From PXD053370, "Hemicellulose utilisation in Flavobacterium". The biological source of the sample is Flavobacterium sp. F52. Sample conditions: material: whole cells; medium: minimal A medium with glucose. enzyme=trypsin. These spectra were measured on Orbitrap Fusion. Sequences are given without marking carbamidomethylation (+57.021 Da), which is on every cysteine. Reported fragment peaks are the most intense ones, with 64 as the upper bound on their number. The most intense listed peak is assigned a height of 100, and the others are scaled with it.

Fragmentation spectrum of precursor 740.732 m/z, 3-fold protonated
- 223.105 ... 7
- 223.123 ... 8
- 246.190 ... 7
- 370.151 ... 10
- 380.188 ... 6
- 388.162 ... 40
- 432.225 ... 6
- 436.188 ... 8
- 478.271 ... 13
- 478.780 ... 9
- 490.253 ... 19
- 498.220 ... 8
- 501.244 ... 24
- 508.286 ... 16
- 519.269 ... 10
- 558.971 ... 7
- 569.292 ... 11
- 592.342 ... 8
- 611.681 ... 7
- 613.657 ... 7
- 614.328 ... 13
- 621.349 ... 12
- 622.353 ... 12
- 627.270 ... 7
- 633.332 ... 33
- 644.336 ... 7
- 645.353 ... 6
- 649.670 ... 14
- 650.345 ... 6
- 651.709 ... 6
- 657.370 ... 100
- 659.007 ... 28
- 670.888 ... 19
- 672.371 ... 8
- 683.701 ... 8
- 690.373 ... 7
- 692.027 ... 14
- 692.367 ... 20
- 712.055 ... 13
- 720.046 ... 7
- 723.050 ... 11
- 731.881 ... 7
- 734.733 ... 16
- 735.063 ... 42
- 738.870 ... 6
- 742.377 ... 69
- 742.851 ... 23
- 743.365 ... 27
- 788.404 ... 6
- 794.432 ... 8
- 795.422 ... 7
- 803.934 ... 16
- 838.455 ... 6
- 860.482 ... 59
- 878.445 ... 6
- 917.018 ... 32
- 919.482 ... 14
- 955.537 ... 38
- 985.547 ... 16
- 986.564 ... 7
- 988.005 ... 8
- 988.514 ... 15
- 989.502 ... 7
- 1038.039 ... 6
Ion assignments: 955.54 y8 | 478.27 y8++ | 621.35 y11++ | 670.89 y12++ | 803.93 y14++ | 860.48 y15++ | 917.02 y16++ | 611.68 y16+++ | 985.55 y17++ | 657.37 y17+++ | 388.16 b3 | 501.24 b4 | 614.33 b5 | 743.37 b6 | 490.25 b8++ | 569.29 b10++ | 633.33 b11++ | 738.87 b13++ | 788.40 b14++ | 919.48 b16++ | 988.01 b17++ | 795.42 y14-NH3++ | 370.15 b3-H2O | 223.11 a2 | 734.73 precursor-H2O+++ | 735.06 precursor-NH3+++ | 380.19 LEH internal | 988.51 b17++ isotope
Possible identities:
* SYHLLEHVGTKPNVVYHVK	99%
PTMs: none
Elemental formula: C103H158N28O27
Monoisotopic mass: 2219.1851 Da
Share of listed intensity explained: 60%
Cleavages seen: 13 of 18
Stretches of unproven order: S1-Y2, G9-T10, P12-N13, V15-Y16, V18-K19